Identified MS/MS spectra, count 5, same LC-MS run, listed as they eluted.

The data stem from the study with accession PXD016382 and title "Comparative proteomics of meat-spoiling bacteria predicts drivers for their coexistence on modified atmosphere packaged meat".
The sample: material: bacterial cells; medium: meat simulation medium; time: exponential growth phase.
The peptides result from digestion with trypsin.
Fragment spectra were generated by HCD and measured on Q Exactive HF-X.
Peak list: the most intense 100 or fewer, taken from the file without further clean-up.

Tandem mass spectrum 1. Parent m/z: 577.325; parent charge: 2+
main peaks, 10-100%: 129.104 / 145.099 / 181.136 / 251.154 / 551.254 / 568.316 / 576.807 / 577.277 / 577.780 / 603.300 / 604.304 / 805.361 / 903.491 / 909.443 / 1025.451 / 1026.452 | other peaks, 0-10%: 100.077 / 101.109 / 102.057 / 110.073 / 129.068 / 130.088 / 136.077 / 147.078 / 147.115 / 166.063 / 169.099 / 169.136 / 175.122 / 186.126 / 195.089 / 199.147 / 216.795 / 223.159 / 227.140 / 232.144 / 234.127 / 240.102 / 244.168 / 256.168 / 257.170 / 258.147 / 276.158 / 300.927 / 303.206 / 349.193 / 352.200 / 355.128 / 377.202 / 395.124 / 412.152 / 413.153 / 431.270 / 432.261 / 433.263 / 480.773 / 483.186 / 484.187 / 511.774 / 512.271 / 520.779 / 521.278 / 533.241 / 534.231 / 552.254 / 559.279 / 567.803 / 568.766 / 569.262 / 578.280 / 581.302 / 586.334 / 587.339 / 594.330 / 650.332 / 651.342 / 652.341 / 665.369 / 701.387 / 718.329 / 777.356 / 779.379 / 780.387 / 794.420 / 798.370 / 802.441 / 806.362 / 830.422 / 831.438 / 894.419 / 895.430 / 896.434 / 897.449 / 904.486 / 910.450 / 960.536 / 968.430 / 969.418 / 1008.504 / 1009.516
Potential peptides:
- LHTTSGPAIEK [very strong, 99%]
PTMs: none; Matched intensity: 21%; Neutral mass: 1152.635 Da
Ion assignments: 101.109 = imm(K); 102.057 = imm(E); 110.073 = imm(H); 129.104 = y1-H2O+; 130.088 = y1-NH3+; 147.115 = y1+; 223.159 = a2+; 251.154 = b2+; 258.147 = y2-H2O+; 276.158 = y2+; 352.200 = b3+; 511.774 = y10-H2O++; 512.271 = y10-H2O++ iso1; 520.779 = y10++; 521.278 = y10++ iso1; 568.316 = prec-H2O++; 701.387 = y7+; 802.441 = y8+; 903.491 = y9+; 904.486 = y9+ iso1

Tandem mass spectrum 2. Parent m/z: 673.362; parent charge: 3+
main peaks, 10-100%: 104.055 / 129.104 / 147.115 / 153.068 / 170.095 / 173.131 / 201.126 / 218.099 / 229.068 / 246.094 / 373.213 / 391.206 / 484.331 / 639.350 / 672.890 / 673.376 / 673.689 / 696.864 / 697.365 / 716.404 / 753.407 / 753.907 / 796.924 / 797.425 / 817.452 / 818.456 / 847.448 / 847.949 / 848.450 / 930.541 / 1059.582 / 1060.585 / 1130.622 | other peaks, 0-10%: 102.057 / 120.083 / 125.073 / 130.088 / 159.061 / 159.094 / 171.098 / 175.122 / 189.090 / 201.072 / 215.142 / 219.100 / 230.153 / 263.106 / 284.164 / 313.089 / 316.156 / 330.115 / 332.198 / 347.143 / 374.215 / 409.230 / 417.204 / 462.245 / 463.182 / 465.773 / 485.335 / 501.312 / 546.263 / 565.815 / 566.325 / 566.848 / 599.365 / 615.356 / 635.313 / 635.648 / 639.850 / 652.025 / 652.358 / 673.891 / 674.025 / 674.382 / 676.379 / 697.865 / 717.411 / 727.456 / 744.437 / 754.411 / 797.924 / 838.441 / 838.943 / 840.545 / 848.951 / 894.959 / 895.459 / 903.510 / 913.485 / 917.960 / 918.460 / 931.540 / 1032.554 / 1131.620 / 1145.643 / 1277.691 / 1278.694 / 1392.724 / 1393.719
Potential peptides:
- TKEM[Oxidation]DEEWLLKDPIVR [strong, 90%]
PTMs: oxidation on M4; Matched intensity: 8%; Neutral mass: 2017.064 Da
Ion assignments: 102.057 = imm(E); 104.055 = imm(M); 159.094 = imm(W); 175.122 = y1+; 230.153 = b2+; 484.331 = y4+; 485.335 = y4+ iso1; 599.365 = y5+; 652.025 = prec-CH4SO+++; 652.358 = prec-CH4SO+++ iso1; 727.456 = y6+; 840.545 = y7+; 894.959 = y14++; 895.459 = y14++ iso1

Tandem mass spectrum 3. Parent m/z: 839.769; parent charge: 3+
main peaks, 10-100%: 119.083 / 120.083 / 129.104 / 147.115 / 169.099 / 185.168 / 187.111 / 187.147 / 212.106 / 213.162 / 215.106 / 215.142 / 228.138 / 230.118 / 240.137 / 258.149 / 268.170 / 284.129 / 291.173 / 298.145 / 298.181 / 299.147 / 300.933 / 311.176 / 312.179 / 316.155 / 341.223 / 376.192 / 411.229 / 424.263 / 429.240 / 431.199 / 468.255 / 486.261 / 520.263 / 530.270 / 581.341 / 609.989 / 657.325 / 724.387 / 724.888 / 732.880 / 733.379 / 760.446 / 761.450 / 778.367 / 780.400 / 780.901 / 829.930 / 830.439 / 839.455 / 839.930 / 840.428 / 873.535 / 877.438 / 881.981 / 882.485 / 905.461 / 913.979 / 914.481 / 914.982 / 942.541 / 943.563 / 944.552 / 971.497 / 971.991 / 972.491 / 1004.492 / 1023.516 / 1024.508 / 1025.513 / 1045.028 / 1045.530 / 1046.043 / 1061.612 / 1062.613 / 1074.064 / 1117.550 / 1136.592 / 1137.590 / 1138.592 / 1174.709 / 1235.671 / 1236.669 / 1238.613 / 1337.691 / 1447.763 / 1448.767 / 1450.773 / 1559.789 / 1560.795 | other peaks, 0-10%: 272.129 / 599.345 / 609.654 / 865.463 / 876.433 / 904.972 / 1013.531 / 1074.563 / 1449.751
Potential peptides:
- DVTIFDPAVGTGNLLM[Oxidation]TVHNQMK [very strong, 99%]
PTMs: oxidation on M16; Matched intensity: 45%; Neutral mass: 2516.285 Da
Ion assignments: 120.083 = imm(F); 129.104 = y1-H2O+; 147.115 = y1+; 187.111 = a2+; 215.106 = b2+; 228.138 = int. AVG; 240.137 = int. VGT-H2O; 258.149 = int. VGT; 268.170 = int. PAV; 284.129 = int. DPA; 298.145 = b3-H2O+; 299.147 = b3-H2O+ iso1; 316.155 = b3+; 341.223 = int. NLL; 376.192 = int. IFD; 411.229 = b4-H2O+; 429.240 = b4+; 431.199 = int. FDPA; 520.263 = y4+; 657.325 = y5+; 780.400 = y14++; 780.901 = y14++ iso1; 829.930 = y15++; 881.981 = y17-CH4SO++; 882.485 = y17-CH4SO++ iso1; 904.972 = y17-H2O++; 905.461 = y17-NH3++; 913.979 = y17++; 914.481 = y17++ iso1; 914.982 = y17++ iso2; 971.497 = y18++; 971.991 = y18++ iso1; 972.491 = y18++ iso2; 1045.028 = y19++; 1045.530 = y19++ iso1; 1559.789 = y14+; 1560.795 = y14+ iso1

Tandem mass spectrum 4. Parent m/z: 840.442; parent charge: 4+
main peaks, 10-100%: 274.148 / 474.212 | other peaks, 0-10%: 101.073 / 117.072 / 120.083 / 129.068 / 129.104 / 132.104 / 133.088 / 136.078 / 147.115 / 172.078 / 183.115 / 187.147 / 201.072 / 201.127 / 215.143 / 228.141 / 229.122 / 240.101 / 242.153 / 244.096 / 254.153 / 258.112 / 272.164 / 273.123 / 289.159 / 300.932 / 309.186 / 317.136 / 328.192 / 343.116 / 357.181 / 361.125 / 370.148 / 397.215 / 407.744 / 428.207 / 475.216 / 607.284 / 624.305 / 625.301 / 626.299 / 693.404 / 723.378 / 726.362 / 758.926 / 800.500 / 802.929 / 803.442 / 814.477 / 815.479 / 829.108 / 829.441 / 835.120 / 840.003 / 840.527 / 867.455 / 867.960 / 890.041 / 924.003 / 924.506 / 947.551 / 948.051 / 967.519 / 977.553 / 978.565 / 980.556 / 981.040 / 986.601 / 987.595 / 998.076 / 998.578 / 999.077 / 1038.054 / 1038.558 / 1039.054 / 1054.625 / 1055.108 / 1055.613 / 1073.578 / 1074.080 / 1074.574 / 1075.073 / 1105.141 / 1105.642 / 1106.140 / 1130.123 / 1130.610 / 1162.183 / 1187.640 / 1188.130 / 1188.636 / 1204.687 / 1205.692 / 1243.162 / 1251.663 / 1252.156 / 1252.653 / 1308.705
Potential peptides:
- EQTGNLTIQDLADLIEGSHVIQEQHTEVLK [strong, 90%]
PTMs: none; Matched intensity: 18%; Neutral mass: 3357.739 Da
Ion assignments: 101.073 = imm(Q); 129.104 = y1-H2O+; 147.115 = y1+; 240.101 = b2-H2O+; 258.112 = b2+; 625.301 = b6-H2O+; 626.299 = b6-H2O+ iso1; 726.362 = b7-H2O+; 802.929 = y14++; 867.455 = y15++; 867.960 = y15++ iso1; 924.003 = y16++; 924.506 = y16++ iso1; 980.556 = y17++; 1038.054 = y18++; 1038.558 = y18++ iso1; 1039.054 = y18++ iso2; 1073.578 = y19++; 1074.080 = y19++ iso1; 1074.574 = y19++ iso2; 1075.073 = y19++ iso3; 1130.123 = y20++; 1187.640 = y21++; 1243.162 = y22-NH3++; 1251.663 = y22++; 1252.156 = y22++ iso1; 1252.653 = y22++ iso2

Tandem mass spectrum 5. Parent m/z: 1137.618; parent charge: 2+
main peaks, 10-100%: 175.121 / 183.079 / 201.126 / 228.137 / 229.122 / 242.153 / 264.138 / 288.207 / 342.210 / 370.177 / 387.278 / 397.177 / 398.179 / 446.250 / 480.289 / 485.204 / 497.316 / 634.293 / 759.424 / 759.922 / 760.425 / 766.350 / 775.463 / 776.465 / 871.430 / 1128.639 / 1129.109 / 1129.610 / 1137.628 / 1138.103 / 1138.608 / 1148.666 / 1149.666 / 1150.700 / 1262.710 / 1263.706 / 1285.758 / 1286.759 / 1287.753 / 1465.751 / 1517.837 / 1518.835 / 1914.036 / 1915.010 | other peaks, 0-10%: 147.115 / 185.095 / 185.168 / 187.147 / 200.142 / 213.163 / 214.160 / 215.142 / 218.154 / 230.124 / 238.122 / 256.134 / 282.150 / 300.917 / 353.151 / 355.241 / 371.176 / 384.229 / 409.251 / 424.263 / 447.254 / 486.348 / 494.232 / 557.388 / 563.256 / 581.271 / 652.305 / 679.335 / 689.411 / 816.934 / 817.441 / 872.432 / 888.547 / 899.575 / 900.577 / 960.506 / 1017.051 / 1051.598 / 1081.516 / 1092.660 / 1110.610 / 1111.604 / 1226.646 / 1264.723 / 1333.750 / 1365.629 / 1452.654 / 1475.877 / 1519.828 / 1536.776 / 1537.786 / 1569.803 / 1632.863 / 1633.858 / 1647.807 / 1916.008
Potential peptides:
- QLIAAIQAGIDELQKDESGFK [strong, 90%]
PTMs: none; Matched intensity: 16%; Neutral mass: 2273.221 Da
Ion assignments: 147.115 = y1+; 214.160 = a2+; 242.153 = b2+; 355.241 = b3+; 409.251 = b4-NH3+; 480.289 = b5-NH3+; 497.316 = b5+; 960.506 = y18++; 1017.051 = y19++; 1129.109 = prec-NH3++; 1129.610 = prec-NH3++ iso1; 1137.628 = prec++; 1465.751 = y13+; 1536.776 = y14+; 1537.786 = y14+ iso1; 1647.807 = y15-NH3+